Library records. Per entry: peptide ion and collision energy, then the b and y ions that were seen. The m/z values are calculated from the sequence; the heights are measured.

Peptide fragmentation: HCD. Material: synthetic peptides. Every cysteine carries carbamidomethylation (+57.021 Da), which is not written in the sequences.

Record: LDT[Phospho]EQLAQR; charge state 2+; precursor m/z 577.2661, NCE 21
175.12; I=340 = y1
229.12; I=500 = b2
303.18; I=450 = y2
308.18; I=20 = y5^2
372.70; I=10 = y6^2
374.21; I=999 = y3
410.13; I=270 = b3
463.21; I=50 = y7^2
487.30; I=729 = y4
520.72; I=120 = y8^2
539.17; I=240 = b4
615.36; I=779 = y5
667.23; I=350 = b5
744.40; I=390 = y6
780.32; I=220 = b6
851.35; I=100 = b7
925.41; I=320 = y7
979.41; I=120 = b8
1040.44; I=210 = y8

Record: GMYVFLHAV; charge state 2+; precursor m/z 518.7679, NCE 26
118.09; I=130 = y1
189.07; I=250 = b2
326.18; I=370 = y3
343.21; I=50 = y6^2
352.13; I=460 = b3
424.74; I=240 = y7^2
439.27; I=140 = y4
451.20; I=80 = b4
586.33; I=999 = y5
685.40; I=679 = y6
848.47; I=869 = y7

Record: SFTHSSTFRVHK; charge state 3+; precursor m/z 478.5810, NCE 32
147.11; I=869 = y1
235.11; I=709 = b2
284.17; I=200 = y2
336.16; I=100 = b3
481.26; I=440 = y8^2
526.25; I=100 = b9^2
549.79; I=959 = y9^2
560.25; I=50 = b5
600.32; I=969 = y10^2
644.32; I=340 = b11^2
686.41; I=60 = y5
874.49; I=350 = y7
961.52; I=999 = y8

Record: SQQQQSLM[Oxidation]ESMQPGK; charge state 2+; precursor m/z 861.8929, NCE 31
147.11; I=70 = y1
204.13; I=110 = y2
216.10; I=260 = b2
301.19; I=999 = y3
344.16; I=140 = b3
429.25; I=30 = y4
472.22; I=90 = b4
560.29; I=20 = y5
600.27; I=30 = b5
647.32; I=90 = y6
776.36; I=50 = y7
923.40; I=90 = y8
1036.48; I=60 = y9
1123.51; I=150 = y10
1251.57; I=60 = y11
1379.63; I=30 = y12

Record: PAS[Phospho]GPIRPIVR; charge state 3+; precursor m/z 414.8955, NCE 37
169.10; I=120 = b2
175.12; I=929 = y1
242.67; I=30 = y4^2
274.19; I=70 = y2
387.27; I=50 = y3
425.78; I=130 = y7^2
454.30; I=320 = y8^2
484.32; I=999 = y4